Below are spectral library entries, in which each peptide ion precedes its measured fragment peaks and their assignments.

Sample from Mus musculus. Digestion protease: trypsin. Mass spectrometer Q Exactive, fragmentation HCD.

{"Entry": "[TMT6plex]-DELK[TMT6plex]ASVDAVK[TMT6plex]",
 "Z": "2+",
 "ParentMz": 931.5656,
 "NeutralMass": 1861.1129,
 "data": [[101.071,12],[103.563,15],[103.611,21],[103.615,23],[103.619,14],[103.727,13],[113.832,11],[153.802,12],[158.136,11],[171.077,11],[173.150,41],[175.119,22],[175.156,43],[176.160,43],[177.653,12],[186.153,51],[188.160,96],[211.177,10],[213.539,11],[222.500,12],[226.083,13],[228.135,14],[229.167,17],[230.162,15],[230.171,1000,"cleaved tag"],[235.118,10],[248.181,15],[315.260,248],[316.513,11],[343.255,403],[345.197,69,"b1"],[376.276,295,"y1"],[428.309,12],[444.303,147],[446.246,23,"a2"],[447.315,18],[459.317,13],[472.298,501],[474.241,100,"b2"],[475.345,55,"y2"],[481.042,13],[486.917,11],[531.335,95],[541.320,80],[546.382,313,"y3"],[559.329,507,"a3"],[587.328,21,"b3"],[590.973,14],[604.355,16],[626.408,18],[638.114,12],[642.408,15],[644.419,112],[654.404,99],[658.875,85,"b8++"],[661.410,21,"y4"],[672.413,250],[694.896,21],[695.451,22],[699.142,14],[720.882,19],[730.429,15],[756.352,14],[758.463,73],[759.972,86],[785.016,12],[786.456,360],[823.079,13],[847.510,20,"y6"],[853.507,23],[854.505,39],[857.273,12],[887.504,136],[897.493,14],[914.512,91],[915.500,443],[916.580,19],[918.550,47,"y7"],[922.567,12,"precursor-H2O++"],[923.059,36,"precursor-NH3++"],[923.573,14],[944.585,50,"b4"],[1015.620,23,"b5"],[1016.620,23,"b5 M+1"],[1102.651,15,"b6"],[1120.673,12],[1316.745,87,"b8"],[1317.753,92,"b8 M+1"],[1335.462,14],[1388.782,15],[1509.969,15],[1704.992,20],[1705.988,48],[1706.998,62]]}
Confidence: 0.99